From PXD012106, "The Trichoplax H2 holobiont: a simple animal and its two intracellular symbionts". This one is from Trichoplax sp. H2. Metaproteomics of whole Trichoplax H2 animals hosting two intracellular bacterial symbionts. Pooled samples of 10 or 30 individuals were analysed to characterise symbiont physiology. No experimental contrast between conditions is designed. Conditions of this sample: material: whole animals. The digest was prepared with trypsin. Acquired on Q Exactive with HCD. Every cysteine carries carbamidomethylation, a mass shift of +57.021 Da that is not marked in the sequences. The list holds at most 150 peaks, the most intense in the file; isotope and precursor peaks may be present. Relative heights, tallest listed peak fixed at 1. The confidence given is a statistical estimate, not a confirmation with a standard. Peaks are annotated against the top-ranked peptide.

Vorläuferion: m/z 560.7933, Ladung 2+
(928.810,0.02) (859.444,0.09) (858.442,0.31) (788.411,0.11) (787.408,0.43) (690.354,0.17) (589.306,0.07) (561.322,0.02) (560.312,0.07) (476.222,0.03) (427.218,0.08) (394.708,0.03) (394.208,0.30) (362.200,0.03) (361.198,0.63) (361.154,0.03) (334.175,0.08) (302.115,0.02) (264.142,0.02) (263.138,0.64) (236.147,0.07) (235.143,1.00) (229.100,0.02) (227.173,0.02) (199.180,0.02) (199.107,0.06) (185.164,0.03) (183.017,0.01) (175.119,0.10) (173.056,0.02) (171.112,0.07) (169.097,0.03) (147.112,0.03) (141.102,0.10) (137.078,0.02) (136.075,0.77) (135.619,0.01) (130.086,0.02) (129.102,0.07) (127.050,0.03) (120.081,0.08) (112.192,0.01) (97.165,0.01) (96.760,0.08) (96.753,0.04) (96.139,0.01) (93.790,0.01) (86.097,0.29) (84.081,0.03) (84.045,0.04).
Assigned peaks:
- 235.14: a2
- 136.08: Imm-Y
- 263.14: b2
- 361.20: y2
- 787.41: y6
- 858.44: y7
- 394.21: y6++
- 86.10: Imm-L/I
- 690.35: y5
- 788.41: y6 iso1
- 141.10: internal AP-CO
- 175.12: y1
- 859.44: y7 iso1
- 427.22: internal PTID
- 334.18: b3
- 236.15: a2 iso1
- 171.11: internal VA
- 589.31: y4
- 199.11: internal PT
- 169.10: internal AP
- 476.22: y3
- 362.20: y2 iso1
- 394.71: y6++ iso1
- 264.14: b2 iso1
- 302.12: internal DW
- 137.08: Imm-Y iso1
Candidates:
1. YVAPTIDWR [0.99]
Modifications: none; Molecular formula: C53H77N13O14; Calculated monoisotopic mass: 1119.5713 Da; Precursor error: +0.7 ppm; Cleavages seen: 7 of 8; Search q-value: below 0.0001; Source protein: Counting factor associated protein D (TRIADDRAFT_36902, B3RJ92); Protein positions: 324-332; Order not shown by the fragments: Y1-V2